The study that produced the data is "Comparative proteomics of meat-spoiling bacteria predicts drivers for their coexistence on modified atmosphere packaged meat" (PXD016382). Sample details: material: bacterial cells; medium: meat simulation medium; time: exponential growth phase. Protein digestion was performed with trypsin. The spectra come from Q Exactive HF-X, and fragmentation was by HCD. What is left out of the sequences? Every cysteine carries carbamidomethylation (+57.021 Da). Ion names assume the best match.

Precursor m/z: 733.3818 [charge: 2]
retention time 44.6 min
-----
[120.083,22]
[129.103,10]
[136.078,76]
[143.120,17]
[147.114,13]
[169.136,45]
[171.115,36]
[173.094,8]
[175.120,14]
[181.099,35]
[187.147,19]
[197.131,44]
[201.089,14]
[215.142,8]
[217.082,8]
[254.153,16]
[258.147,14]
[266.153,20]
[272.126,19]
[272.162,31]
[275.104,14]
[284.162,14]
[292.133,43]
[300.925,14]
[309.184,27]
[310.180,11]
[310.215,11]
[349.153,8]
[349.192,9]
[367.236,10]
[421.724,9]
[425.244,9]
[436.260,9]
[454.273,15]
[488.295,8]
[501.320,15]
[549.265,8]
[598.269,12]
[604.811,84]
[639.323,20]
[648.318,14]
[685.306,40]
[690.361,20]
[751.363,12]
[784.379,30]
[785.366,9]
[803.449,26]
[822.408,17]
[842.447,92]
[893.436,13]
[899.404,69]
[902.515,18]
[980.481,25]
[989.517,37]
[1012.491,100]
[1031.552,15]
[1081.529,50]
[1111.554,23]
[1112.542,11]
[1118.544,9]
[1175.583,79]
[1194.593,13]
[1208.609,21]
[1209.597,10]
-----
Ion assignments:
- 147.114: y1
- 310.180: y2
- 598.269: y4
- 685.306: y5
- 784.379: y6
- 899.404: y7
- 1012.491: y8
- 1111.554: y9
- 1208.609: y10
- 604.811: y10 2+
- 648.318: y11 2+
- 171.115: b2
- 258.147: b3
- 454.273: b5
- 129.103: y1-H2O
- 639.323: y11-H2O 2+
- 436.260: b5-H2O
- 143.120: a2
- 266.153: internal SPV-H2O
- 284.162: internal SPV
- 310.215: internal PVL
- 425.244: internal PVLD
- 136.078: Y immonium
Candidate: LGSPVLDVSCQYK - 0.99
Modifications: only the fixed ones | Molecular formula: C64H104N16O21S | Theoretical neutral mass: 1464.7283 Da | Intensity explained: 43% | Cleavages seen: 10 of 12 | From protein: Acyl-CoA thioester hydrolase (CKN69_08600, A0A5F0ME77) | Position in protein: 53-65 | Protein's organism: Carnobacterium divergens | Precursor neutral mass: 1464.749 Da | Stretches of unproven order: L1-G2, C10-Q11
Probable co-eluting peptide: YQGEFPEDINVR (2+), giving y1 175.120, b2 292.133, b3 349.153, y4 501.320, y7 842.447, y8 989.517, y10 1175.583